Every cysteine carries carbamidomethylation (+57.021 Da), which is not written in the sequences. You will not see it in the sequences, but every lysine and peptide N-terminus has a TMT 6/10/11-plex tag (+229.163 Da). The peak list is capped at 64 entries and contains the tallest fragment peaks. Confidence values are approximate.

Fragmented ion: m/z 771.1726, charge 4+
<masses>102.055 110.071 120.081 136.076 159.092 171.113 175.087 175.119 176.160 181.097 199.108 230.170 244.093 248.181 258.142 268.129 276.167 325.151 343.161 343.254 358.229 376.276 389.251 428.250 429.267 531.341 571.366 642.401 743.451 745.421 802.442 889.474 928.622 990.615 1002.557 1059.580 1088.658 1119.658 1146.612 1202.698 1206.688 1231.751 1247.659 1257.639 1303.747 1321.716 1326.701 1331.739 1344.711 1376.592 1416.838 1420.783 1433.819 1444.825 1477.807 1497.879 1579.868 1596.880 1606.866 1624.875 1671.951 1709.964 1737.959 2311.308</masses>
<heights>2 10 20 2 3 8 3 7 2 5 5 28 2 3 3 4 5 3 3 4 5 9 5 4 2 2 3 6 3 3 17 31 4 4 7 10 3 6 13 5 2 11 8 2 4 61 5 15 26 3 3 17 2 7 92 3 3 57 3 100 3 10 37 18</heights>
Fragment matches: 175.119 = y(1) +R, 276.167 = y(2) +T, 389.251 = y(3) +I, 745.421 = y(6) +ENL, 802.442 = y(7) +G, 889.474 = y(8) +S, 1002.557 = y(9) +L, 1059.580 = y(10) +G, 1146.612 = y(11) +S, 1247.659 = y(12) +T, 1344.711 = y(13) +P, 358.229 = b(1) +Q, 429.267 = b(2) +A, 990.615 = b(5) +GFK, 1119.658 = b(6) +E, 1206.688 = b(7) +S, 1321.716 = b(8) +D, 1420.783 = b(9) +V, 1477.807 = b(10) +G, 1624.875 = b(11) +F, 1737.959 = b(12) +I, 1326.701 = y(13)-H2O, 1606.866 = b(11)-H2O, 1596.880 = a(11), 1709.964 = a(12), 171.113 = int. GL, 181.097 = int. PT-H2O, 199.108 = int. PT, 244.093 = int. EN, 258.142 = int. SGL, 343.161 = int. PTSG, 102.055 = immonium E, 120.081 = immonium F, 230.170 = cleaved tag
Possible sequences: {"QAGFKESDVGFIPTSGLSGENLITR": "99%"}
Modified residues: only the fixed ones | Monoisotopic mass: 3080.6548 Da | Matched intensity: 80% | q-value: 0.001 | Stretches of unproven order: G3-K5, E20-L22

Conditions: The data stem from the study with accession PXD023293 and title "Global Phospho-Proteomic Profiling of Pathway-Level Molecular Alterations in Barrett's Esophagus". Origin (species): Homo sapiens. Recorded for this sample: material: esophageal biopsy; multiplexed: Barrett's esophagus, paired adjacent normal and non-Barrett's control biopsies. Digestion was done with trypsin. Data were collected on Q Exactive HF-X. Where isotope peaks gave a fragment's charge, it was converted to its singly charged m/z.